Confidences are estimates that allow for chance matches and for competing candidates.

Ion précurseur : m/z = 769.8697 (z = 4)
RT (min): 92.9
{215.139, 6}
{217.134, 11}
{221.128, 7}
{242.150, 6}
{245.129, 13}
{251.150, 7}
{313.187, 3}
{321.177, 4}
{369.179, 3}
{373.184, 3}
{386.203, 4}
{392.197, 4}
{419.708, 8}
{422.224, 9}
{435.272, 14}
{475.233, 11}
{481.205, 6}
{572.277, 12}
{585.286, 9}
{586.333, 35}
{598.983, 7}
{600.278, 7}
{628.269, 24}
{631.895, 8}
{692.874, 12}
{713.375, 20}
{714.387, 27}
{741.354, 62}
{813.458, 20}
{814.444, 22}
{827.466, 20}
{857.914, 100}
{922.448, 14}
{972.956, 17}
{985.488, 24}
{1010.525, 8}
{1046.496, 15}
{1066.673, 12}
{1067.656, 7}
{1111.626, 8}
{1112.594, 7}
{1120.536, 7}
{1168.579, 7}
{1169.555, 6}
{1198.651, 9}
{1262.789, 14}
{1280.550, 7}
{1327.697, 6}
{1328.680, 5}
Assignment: HIDDFLPFFTEPEAGNFYTREDFLR
Match probability: 90%
Chemical formula: C144H198N34O42 | Intensity explained: 50% | Bond coverage: 10 of 24 | Organism: Mus musculus | Measured neutral mass: 3075.450 Da | Order not fixed by the main ion series: H1-I2, P12-D22, F23-R25
Ions assigned: 217.134 (internal-PF-CO) | 245.129 (internal-PF) | 251.150 (b2) | 392.197 (internal-PFF) | 419.708 (b7++) | 435.272 (y3) | 481.205 (b4) | 572.277 (y14+++) | 600.278 (a5) | 628.269 (b5) | 741.354 (b6) | 857.914 (y14++) | 922.448 (y15++) | 972.956 (y16++) | 985.488 (b8) | 1046.496 (y17++)

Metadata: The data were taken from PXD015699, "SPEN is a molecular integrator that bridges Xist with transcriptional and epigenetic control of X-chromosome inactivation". The sample was sourced from Mus musculus. Sample details: material: nuclear extract; extract: GFP-trap immunoprecipitate. Peptides were generated by digestion with trypsin. MS/MS on Q Exactive HF-X, fragmentation by HCD.